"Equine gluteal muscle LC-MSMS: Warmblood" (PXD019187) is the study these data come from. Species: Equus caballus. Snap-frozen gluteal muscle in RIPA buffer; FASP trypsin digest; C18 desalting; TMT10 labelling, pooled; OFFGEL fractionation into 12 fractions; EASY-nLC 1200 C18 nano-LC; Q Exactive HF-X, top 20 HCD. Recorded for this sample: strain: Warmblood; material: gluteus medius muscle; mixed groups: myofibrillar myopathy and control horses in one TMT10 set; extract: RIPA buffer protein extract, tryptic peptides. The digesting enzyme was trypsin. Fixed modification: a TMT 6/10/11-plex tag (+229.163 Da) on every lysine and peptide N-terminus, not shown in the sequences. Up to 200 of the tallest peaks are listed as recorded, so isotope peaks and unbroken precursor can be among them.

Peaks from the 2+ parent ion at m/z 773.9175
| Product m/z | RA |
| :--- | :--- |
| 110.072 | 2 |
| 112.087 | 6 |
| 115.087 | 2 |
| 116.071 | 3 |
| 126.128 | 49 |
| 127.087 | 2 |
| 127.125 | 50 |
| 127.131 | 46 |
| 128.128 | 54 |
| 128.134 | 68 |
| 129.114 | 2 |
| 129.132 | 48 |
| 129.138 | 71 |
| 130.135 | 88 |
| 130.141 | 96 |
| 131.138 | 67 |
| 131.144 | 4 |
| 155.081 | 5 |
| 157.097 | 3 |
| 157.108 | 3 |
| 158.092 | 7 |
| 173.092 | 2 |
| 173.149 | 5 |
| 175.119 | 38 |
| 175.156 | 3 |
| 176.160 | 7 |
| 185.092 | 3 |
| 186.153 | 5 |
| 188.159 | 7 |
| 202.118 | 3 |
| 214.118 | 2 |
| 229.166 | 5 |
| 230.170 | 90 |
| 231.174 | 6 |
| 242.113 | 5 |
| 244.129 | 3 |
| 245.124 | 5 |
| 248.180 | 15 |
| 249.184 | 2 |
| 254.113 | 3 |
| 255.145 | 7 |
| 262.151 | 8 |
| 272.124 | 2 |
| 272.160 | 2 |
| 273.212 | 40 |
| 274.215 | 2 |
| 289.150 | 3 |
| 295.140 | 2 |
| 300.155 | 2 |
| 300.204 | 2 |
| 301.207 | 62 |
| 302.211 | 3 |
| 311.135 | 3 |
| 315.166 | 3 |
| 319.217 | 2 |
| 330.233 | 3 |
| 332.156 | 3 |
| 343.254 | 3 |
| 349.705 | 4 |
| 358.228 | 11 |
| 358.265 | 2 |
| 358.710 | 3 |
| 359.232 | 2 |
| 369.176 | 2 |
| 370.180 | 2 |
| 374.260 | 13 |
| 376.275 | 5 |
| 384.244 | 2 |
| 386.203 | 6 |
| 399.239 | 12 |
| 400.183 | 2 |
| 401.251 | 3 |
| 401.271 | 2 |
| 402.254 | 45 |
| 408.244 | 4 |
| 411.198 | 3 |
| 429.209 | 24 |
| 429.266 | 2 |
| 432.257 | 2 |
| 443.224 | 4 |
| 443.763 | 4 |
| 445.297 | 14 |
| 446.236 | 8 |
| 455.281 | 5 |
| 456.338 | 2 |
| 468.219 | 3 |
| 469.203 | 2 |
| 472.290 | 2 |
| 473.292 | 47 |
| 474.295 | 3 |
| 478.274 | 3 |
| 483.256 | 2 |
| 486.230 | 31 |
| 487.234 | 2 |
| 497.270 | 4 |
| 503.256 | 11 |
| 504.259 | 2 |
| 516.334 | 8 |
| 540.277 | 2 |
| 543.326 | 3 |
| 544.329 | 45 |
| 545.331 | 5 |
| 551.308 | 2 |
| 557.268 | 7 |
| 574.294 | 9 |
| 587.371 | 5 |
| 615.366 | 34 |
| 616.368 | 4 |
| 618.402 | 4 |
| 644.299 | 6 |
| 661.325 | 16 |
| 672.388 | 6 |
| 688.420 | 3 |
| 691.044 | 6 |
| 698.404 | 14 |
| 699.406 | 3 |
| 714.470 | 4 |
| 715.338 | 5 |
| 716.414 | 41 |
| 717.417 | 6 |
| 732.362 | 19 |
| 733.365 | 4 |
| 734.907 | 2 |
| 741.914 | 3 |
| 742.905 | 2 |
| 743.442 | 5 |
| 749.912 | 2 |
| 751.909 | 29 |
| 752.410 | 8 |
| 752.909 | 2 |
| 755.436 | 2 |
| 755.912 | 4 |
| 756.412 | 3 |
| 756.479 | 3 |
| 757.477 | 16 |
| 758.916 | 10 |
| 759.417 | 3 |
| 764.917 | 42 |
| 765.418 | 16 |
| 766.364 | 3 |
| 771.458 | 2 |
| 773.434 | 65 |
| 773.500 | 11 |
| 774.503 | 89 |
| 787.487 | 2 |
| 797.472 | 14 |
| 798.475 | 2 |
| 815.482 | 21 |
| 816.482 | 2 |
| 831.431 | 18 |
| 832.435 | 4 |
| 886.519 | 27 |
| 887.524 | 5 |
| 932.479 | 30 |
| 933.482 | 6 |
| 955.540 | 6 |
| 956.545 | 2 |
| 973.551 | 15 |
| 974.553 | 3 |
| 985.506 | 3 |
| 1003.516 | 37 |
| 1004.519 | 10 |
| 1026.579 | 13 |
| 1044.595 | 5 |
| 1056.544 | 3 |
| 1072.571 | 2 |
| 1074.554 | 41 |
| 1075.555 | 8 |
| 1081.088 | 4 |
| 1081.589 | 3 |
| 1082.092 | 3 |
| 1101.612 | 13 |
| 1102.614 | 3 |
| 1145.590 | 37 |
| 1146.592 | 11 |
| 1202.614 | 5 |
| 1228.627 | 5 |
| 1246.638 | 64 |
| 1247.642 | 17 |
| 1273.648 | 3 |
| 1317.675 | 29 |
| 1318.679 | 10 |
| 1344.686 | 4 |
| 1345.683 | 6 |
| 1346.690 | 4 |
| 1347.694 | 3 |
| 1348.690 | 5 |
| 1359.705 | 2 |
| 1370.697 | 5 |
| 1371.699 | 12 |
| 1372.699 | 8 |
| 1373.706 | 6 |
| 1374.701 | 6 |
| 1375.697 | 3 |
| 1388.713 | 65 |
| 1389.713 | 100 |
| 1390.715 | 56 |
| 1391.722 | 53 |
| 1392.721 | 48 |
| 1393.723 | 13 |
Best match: ATAAATVASAGPSSR
ID confidence: 0.99
Calculated monoisotopic mass: 1545.8314 Da
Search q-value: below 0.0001
Protein: Microtubule-associated protein (MAP4, A0A3Q2LJQ0)
Residues: 1879-1893
Species: Equus caballus
Observed mass: 1545.820 Da
Explained peaks: y1 175.119, y2 262.151, y4 446.236, y5 503.256, y6 574.294, y7 661.325, y8 732.362, y9 831.431, y10 932.479, y11 1003.516, y12 1074.554, y13 1145.590, y14 1246.638, b1 301.207, b2 402.254, b3 473.292, b4 544.329, b5 615.366, b6 716.414, b7 815.482, b8 886.519, b9 973.551, b10 1044.595, b11 1101.612, y1-H2O 157.108, y1-NH3 158.092, y2-NH3 245.124, y3-NH3 332.156, y4-NH3 429.209, y5-NH3 486.230, y6-NH3 557.268, y7-NH3 644.299, y8-NH3 715.338, y11-H2O 985.506, y12-H2O 1056.544, y14-H2O 1228.627, b2-H2O 384.244, b3-H2O 455.281, b6-H2O 698.404, b7-H2O 797.472, b9-H2O 955.540, b10-H2O 1026.579, a1 273.212, a2 374.260, a3 445.297, a4 516.334, a5 587.371, a6 688.420, a7 787.487, prec-H2O(2+) 764.917, GP-CO internal 127.087, GP internal 155.081, PS-CO internal 157.097, TA internal 173.092, PS internal 185.092, AAA internal 214.118, GPS internal 242.113, TAA internal 244.129, PSS-H2O internal 254.113, PSS internal 272.124, ATV internal 272.160, TAAA internal 315.166, imm. R-NH3 112.087, imm. R 129.114, intact tag 230.170, reporter ion 126.128, reporter ion 127.125, reporter ion 127.131, reporter ion 128.128, reporter ion 128.134, reporter ion 129.132, reporter ion 129.138, reporter ion 130.135, reporter ion 130.141, reporter ion 131.138, reporter ion 131.144, intact tag+i 231.174, a1+i 274.215, b1+i 302.211, b3+i 474.295, y5-NH3+i 487.234, y5+i 504.259, b4+i 545.331, b5+i 616.368, b6-H2O+i 699.406, b6+i 717.417, y8+i 733.365, prec-H2O(2+)+i 765.418, b7-H2O+i 798.475, b7+i 816.482, y9+i 832.435, b8+i 887.524, y10+i 933.482, b9-H2O+i 956.545, b9+i 974.553, y11+i 1004.519, y12+i 1075.555, b11+i 1102.614, y13+i 1146.592, y14+i 1247.642